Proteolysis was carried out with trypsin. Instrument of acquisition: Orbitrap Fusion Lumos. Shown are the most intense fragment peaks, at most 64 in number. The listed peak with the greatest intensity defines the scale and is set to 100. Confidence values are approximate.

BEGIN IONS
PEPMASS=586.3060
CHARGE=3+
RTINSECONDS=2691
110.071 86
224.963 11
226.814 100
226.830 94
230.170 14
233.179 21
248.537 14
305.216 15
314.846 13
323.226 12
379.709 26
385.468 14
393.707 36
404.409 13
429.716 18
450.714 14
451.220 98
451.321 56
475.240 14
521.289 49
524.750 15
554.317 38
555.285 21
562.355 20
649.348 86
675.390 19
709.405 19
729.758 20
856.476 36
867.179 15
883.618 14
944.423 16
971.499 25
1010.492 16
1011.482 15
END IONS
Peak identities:
* 451.32 = y1 +K(tmtpro)
* 709.41 = y3 +ET(fo)
* 856.48 = y4 +F
* 971.50 = y5 +D
* 521.29 = b2 +(tmtpro)-TD
* 649.35 = b3 +Q
* 393.71 = b4²⁺ +H
* 451.22 = b5²⁺ +D
* 524.75 = b6²⁺ +F
* 562.36 = y2-H2O
* 110.07 = immonium H
* 305.22 = tag ion
Potential peptides:
#1 (tmtpro)-TDQHDFET(fo)K(tmtpro) | 90%
Formula: C64[13C]14H119N15[15N]4O26 | Bond coverage: 6 of 8 | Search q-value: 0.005 | Neutral mass: 1755.896 Da | Order not shown by the fragments: T1-D2, E7-T8